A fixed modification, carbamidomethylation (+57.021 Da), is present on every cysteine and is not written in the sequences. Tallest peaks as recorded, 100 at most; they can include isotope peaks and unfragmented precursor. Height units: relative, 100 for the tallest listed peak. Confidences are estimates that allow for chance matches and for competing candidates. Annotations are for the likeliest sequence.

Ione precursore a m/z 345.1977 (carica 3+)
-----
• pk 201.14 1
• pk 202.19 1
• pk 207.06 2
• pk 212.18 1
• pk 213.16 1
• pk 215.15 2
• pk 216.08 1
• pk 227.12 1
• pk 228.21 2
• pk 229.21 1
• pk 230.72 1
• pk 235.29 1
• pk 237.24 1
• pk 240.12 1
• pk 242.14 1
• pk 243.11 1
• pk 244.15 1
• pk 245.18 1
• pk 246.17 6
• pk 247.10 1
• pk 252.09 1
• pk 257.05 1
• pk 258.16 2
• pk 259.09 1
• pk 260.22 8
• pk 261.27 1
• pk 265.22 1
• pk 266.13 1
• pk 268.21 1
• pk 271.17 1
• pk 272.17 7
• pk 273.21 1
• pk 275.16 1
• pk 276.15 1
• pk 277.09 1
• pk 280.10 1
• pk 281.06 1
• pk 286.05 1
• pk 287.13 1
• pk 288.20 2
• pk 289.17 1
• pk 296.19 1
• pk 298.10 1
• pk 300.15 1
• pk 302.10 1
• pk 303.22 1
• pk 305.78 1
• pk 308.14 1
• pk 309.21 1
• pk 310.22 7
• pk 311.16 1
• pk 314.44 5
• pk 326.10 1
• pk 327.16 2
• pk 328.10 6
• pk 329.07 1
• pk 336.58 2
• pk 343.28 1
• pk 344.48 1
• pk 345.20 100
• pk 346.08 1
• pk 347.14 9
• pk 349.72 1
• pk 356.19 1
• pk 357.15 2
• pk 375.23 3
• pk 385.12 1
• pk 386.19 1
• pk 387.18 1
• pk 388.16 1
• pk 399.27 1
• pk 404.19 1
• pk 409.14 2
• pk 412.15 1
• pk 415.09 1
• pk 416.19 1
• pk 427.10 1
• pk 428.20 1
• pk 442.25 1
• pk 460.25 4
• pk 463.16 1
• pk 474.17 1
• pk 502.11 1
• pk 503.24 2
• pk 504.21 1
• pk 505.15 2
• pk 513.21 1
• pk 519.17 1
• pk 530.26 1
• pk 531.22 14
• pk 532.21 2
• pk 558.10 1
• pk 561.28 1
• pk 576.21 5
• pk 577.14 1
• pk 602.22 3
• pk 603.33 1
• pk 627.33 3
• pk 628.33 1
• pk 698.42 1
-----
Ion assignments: 303.22 is y2; 530.26 is y4; 627.33 is y5; 314.44 is y5^2+; 698.42 is y6; 349.72 is y6^2+; 628.33 is y5 M+1
Best candidate: ATYAPNIKR, probable
Modifications: none | Elemental formula: C46H76N14O13 | Calculated monoisotopic mass: 1032.5716 Da | Mass error: -0.3 ppm | From protein: Methionyl-tRNA formyltransferase (fmt, P94463) | Location: 199-207 | Residues whose order the peaks leave open: A1-Y3, N6-I7, K8-R9

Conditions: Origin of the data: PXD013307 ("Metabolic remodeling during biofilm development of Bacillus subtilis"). Origin (species): Bacillus subtilis subsp. subtilis NCIB 3610 = ATCC 6051 = DSM 10. Conditions of this sample: strain: NCIB 3610; material: pellicle biofilm cells; time: 32 h. Protease used: trypsin. Fragmented using HCD. Fragment tolerance: 0.5 m/z.